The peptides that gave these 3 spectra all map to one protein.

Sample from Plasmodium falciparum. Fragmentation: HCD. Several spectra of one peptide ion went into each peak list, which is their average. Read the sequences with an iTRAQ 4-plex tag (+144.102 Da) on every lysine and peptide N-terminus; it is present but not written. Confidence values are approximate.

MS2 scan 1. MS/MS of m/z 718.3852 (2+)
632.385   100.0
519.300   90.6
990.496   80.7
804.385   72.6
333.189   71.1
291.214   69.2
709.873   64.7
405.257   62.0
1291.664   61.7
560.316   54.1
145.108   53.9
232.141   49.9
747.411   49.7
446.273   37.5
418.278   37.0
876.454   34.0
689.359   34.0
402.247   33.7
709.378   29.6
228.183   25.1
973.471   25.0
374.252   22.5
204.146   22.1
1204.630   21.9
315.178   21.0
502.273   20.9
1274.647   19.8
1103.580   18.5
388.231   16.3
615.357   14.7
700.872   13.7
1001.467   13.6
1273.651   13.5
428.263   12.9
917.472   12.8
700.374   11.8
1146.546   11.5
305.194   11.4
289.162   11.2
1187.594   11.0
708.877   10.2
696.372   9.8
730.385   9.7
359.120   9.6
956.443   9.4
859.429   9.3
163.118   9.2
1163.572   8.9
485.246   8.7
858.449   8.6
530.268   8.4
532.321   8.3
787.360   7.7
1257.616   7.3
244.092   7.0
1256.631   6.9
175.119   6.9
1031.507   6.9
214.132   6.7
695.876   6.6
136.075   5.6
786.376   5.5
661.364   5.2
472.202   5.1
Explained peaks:
145.108 intact tag
204.146 a1
232.141 b1
244.092 internal NE
291.214 y1
305.194 a2
315.178 b2-18
333.189 b2
359.120 internal NED
388.231 y2-17
405.257 y2
418.278 a3
428.263 b3-18
446.273 b3
472.202 internal INED
502.273 y3-17
519.300 y3
532.321 a4
560.316 b4
615.357 y4-17
632.385 y4
661.364 a5
689.359 b5
709.378 parent-18(2+)
709.873 parent-17(2+)
730.385 y5-17
747.411 y5
786.376 b6-18
787.360 b6-17
804.385 b6
858.449 y6-18
859.429 y6-17
876.454 y6
917.472 b7
973.471 y7-17
990.496 y7
1031.507 b8
1103.580 y8
1187.594 y9-17
1204.630 y9
Rank 1: STINEDINNK
Reliability: confident
Other possibilities: none close

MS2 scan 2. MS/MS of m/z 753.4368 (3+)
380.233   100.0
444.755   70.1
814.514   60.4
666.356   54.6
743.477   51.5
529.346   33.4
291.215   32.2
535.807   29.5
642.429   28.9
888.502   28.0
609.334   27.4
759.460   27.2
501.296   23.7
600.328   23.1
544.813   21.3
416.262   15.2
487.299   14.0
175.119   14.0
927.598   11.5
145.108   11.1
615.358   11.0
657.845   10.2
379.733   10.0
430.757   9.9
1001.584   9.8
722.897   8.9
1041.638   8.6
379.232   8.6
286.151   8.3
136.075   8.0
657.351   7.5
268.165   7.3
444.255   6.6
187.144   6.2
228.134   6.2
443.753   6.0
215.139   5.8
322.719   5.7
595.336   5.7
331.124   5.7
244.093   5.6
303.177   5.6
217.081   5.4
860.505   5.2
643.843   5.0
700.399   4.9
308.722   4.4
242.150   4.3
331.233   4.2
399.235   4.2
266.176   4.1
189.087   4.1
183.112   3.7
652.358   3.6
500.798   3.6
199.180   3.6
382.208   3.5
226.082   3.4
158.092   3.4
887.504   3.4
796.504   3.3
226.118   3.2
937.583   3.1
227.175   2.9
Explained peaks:
145.108 intact tag
158.092 y1-17
175.119 y1
187.144 internal TI-28
189.087 internal SE-28
199.180 internal II-28
215.139 internal TI
217.081 internal SE
226.082 internal EN-18
227.175 internal II
228.134 internal NL
242.150 internal IQ
244.093 internal EN
266.176 b2(2+)
286.151 y2-17
303.177 y2
322.719 b3(2+)
331.124 internal SEN
380.233 b4(2+)
399.235 y3-17
416.262 y3
444.755 b5(2+)
501.296 b6(2+)
529.346 y4
535.807 b7-18(2+)
544.813 b7(2+)
600.328 b8-18(2+)
609.334 b8(2+)
642.429 y5
657.351 b9-18(2+)
657.845 b9-17(2+)
666.356 b9(2+)
722.897 b10(2+)
743.477 y6
759.460 b4
796.504 y7-18
814.514 y7
860.505 a5
888.502 b5
927.598 y8
1001.584 b6
1041.638 y9
Rank 1: NKLDEISENLATIIIQR
Reliability: confident
Other possibilities: none close

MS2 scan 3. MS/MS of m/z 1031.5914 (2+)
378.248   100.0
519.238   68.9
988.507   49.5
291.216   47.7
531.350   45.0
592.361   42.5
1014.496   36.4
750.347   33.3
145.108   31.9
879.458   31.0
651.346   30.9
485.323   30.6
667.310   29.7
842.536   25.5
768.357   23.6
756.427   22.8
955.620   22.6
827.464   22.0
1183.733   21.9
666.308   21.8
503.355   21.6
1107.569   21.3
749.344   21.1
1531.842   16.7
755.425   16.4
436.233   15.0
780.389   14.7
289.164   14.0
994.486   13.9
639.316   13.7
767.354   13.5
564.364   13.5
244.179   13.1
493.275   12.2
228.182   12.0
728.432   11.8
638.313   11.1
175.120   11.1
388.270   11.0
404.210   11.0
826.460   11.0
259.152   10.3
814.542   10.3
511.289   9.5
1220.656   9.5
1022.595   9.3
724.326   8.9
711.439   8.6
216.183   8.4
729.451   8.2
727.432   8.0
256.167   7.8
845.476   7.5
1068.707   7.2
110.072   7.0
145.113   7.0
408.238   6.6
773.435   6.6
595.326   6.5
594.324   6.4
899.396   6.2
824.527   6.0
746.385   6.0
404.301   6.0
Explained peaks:
145.108 intact tag
259.152 b1
291.216 y1
378.248 y2
493.275 y3
503.355 a2
531.350 b2
594.324 y4
651.346 y5
711.439 b4-18
729.451 b4
780.389 y6
814.542 a5
824.527 b5-18
842.536 b5
879.458 y7
955.620 b6
994.486 y8
1022.595 parent-18(2+)
1068.707 b7
1107.569 y9
1183.733 b8
1220.656 y10
1531.842 y13
Rank 1: NKPTLILDVEGTDSK
Reliability: confident
Other possibilities: none close

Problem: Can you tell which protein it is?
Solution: Protein SEY1 homolog (SEY1, Q8ILT5).

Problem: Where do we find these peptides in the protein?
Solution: NKPTLILDVEGTDSK (102-116), STINEDINNK (702-711), NKLDEISENLATIIIQR (735-751).

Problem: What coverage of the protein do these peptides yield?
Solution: They account for 42 of the protein's 937 residues (4%).